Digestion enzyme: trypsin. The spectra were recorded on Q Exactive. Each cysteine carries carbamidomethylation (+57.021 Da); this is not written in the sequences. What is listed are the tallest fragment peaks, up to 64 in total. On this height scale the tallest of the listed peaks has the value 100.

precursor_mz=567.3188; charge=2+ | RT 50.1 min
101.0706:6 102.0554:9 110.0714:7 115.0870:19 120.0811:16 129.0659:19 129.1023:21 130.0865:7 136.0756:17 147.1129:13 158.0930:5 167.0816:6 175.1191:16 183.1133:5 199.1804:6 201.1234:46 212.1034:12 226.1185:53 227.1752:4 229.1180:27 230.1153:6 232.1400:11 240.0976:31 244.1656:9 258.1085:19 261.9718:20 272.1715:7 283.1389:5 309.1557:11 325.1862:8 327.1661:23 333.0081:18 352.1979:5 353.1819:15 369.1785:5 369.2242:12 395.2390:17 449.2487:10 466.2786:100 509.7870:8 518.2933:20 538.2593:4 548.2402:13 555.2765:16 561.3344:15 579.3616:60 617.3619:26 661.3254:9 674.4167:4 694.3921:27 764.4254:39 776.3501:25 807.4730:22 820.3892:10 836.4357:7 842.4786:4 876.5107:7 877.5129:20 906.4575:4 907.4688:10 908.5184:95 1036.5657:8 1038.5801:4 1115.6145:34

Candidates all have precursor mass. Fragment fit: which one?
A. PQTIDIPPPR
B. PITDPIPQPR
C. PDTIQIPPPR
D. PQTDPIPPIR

Answer: A
Matching b and y ions: 11 for A, 3 for B, 7 for C and 6 for D.

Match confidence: very high
Peak identities: y1 = 175.1191, y2 = 272.1715, y3 = 369.2242, y4 = 466.2786, y5 = 579.3616, y6 = 694.3921, y7 = 807.4730, y8 = 908.5184, b2 = 226.1185, b3 = 327.1661, b5 = 555.2765, y1-NH3 = 158.0930, y3-NH3 = 352.1979, y4-NH3 = 449.2487, y7-H2O++ = 395.2390, y9-H2O++ = 509.7870, b3-H2O = 309.1557, internal ID-CO = 201.1234, internal QT-H2O = 212.1034, internal ID = 229.1180, internal QT = 230.1153, imm. Q = 101.0706